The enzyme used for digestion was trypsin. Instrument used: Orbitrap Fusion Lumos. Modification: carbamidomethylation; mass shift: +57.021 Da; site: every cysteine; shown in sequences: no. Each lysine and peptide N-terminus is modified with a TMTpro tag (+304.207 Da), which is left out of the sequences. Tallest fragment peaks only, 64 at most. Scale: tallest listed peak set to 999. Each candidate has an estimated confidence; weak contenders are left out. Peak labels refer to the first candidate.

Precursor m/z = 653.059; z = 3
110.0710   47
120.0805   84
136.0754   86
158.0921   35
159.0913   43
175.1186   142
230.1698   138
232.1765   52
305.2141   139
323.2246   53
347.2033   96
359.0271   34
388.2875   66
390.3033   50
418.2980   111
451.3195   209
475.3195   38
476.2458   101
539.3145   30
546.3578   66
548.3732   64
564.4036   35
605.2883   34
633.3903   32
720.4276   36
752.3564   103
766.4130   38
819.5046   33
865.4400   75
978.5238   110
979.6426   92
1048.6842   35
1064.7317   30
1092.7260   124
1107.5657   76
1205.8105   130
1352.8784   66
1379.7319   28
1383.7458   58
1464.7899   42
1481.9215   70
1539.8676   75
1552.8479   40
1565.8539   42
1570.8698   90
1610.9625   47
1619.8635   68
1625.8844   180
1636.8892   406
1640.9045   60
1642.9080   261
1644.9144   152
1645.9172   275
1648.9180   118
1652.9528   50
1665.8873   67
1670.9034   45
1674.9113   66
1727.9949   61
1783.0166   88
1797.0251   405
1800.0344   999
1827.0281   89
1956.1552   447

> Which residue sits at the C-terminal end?
Arginine (R)

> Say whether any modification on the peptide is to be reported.
No modifications to list.

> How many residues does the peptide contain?
Its length is 11 residues.

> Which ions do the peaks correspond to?
y1 175.12
y3 347.20
y4 476.25
y5 605.29
y6 752.36
y7 865.44
y8 978.52
y9 1107.57
y10 1539.87
b1 418.30
b3 979.64
b4 1092.73
b5 1205.81
b6 1352.88
b7 1481.92
b8 1610.96
y1-NH3 158.09
a1 390.30
a4 1064.73
Imm-F 120.08
tag ion 305.21

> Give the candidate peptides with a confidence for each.
LKELIFEETAR
P(correct): 0.99

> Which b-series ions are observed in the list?
b1, b3, b4, b5, b6, b7 and b8.

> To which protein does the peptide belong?
Mitogen-activated protein kinase 1 (Mapk1, P63085), residues 341 to 351.

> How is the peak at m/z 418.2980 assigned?
The identity of the m/z 418.2980 peak is b1: the first residue (L), charge 1+.